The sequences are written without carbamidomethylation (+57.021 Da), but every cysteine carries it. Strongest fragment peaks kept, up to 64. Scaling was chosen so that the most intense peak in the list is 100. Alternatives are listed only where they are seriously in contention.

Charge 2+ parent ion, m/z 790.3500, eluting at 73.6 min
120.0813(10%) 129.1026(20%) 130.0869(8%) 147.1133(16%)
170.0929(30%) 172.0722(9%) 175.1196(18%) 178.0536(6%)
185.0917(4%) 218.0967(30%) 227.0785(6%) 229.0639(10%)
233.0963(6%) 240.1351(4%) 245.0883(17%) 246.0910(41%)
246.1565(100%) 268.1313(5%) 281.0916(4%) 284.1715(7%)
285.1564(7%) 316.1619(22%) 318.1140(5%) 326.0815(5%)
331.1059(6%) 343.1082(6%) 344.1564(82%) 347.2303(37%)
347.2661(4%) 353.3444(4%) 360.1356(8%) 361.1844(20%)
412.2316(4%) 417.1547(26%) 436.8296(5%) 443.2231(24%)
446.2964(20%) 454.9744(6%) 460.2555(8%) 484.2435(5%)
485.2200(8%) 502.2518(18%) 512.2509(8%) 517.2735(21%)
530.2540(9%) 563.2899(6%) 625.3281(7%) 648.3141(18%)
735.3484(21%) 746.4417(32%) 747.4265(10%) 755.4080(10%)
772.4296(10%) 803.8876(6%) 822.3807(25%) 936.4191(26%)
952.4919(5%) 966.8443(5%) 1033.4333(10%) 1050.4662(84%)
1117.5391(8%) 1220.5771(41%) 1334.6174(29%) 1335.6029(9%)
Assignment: NMNGINNSSGMVDAR (near certain, 99%)
PTMs: none | Formula: C60H102N22O24S2 | Calculated mass: 1578.6879 Da | Source protein: Ubiquitin-conjugating enzyme E2 variant 2 (UBE2V2, Q15819) | Location: 87-101 | Taxon: Homo sapiens | Measured neutral mass: 1578.685 Da
Fragment assignments: {"172.0722": "internal NG", "175.1196": "y1", "218.0967": "a2", "229.0639": "b2-NH3", "246.0910": "b2", "246.1565": "y2", "285.1564": "internal NGI", "343.1082": "b3-NH3", "344.1564": "y3-NH3", "360.1356": "b3", "361.1844": "y3", "417.1547": "b4", "443.2231": "y4-NH3", "460.2555": "y4", "648.3141": "y6", "735.3484": "y7", "822.3807": "y8", "936.4191": "y9", "1033.4333": "y10-NH3", "1050.4662": "y10", "1220.5771": "y12", "1334.6174": "y13"}

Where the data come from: This sample is of Homo sapiens origin. Conditions of this sample: strain: HEK293T; material: cells; method: Q Exactive, data-dependent MS/MS. Fragmentation = HCD.